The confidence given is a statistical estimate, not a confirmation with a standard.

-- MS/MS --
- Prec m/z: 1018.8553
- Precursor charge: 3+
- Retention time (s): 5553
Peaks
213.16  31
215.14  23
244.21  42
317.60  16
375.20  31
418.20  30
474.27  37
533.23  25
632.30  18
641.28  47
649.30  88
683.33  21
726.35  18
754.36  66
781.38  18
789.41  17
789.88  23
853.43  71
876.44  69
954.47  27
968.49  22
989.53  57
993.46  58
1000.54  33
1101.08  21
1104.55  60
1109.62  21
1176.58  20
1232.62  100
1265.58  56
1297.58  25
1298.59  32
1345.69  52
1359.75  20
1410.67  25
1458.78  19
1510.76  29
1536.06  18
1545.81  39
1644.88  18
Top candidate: HNQNFIVTGDNGLVSLIQDISSEVVAER
Probability correct: 99%
Other possibilities: none in contention
Chemical formula: C131H212N38O46
Theoretical neutral mass: 3053.5418 Da
Explained intensity: 65%
Bonds covered: 16 of 27
Protein: WD domain containing protein (EHI_140750, C4M3P7)
Species: Entamoeba histolytica
Neutral mass: 3053.544 Da
Peak labels:
213.16,int IV
375.20,y3
474.27,y4
641.28,b5
649.30,b12++
754.36,b6
789.41,y7
789.88,b15-H2O++
853.43,b7
876.44,y8
954.47,b8
989.53,y9
1104.55,y10
1232.62,y11
1297.58,b12
1298.59,b12 iso1
1345.69,y12
1410.67,b13
1458.78,y13
1545.81,y14
1644.88,y15

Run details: The biological material was derived from Entamoeba histolytica HM-1:IMSS. The sample: strain: HM-1:IMSS; material: trophozoites; genotype: empty vector (pEhEx-HA mock); treatment: DSP crosslinking; medium: BIS medium; extract: anti-HA co-immunoprecipitation eluate. Cleavage enzyme: trypsin. The experiment used Orbitrap Fusion Lumos as its mass spectrometer.